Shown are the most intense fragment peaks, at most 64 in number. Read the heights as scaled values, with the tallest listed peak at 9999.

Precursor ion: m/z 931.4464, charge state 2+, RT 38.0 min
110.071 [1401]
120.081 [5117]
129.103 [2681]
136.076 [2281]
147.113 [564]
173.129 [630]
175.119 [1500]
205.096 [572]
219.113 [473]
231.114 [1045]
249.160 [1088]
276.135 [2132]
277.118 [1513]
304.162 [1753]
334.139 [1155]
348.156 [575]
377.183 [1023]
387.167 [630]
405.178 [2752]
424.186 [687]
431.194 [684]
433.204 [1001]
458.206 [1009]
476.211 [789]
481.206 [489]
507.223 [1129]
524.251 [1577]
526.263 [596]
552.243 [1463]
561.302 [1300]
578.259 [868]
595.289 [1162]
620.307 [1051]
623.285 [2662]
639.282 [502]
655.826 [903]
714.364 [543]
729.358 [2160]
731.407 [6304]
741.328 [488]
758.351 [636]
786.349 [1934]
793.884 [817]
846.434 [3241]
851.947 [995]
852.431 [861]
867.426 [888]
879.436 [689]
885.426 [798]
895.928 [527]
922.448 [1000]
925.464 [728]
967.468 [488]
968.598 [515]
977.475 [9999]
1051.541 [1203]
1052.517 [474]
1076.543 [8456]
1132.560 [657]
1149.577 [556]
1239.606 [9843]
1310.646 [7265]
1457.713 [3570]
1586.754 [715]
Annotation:
175.12 → y1 +R
304.16 → y2 +E
433.20 → y3 +E
561.30 → y4 +K
731.41 → y6 +GL
846.43 → y7 +D
977.48 → y8 +M
1076.54 → y9 +V
1239.61 → y10 +Y
620.31 → y10++
1310.65 → y11 +A
655.83 → y11++
1457.71 → y12 +F
729.36 → y12++
1586.75 → y13 +E
793.88 → y13++
895.93 → y15++ +GF
276.14 → b3 +AGF
405.18 → b4 +E
552.24 → b5 +F
623.29 → b6 +A
786.35 → b7 +Y
387.17 → b4-H2O
377.18 → a4
524.25 → a5
595.29 → a6
758.35 → a7
922.45 → precursor-H2O++
205.10 → internal GF
219.11 → internal FA
277.12 → internal FE
334.14 → internal GFE
348.16 → internal EFA
424.19 → internal FEF
481.21 → internal GFEF
120.08 → imm. F
136.08 → imm. Y
Possible identities:
#1 AGFEFAYVMDGLKEER 0.99
Bond coverage: 13 of 15 | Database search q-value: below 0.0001 | Order taken from the database: G2-F3, G11-L12

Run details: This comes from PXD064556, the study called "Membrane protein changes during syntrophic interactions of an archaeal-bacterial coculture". Species listed for the study: Nitratidesulfovibrio vulgaris str. Hildenborough and Methanococcus maripaludis S2. Recorded for this sample: treatment: monoculture; material: whole cells; medium: CCMA medium, anaerobic, 37 °C; time: stationary phase. The proteins were cleaved with trypsin. The measurements used Orbitrap Exploris 480 as the mass spectrometer and HCD for fragmentation.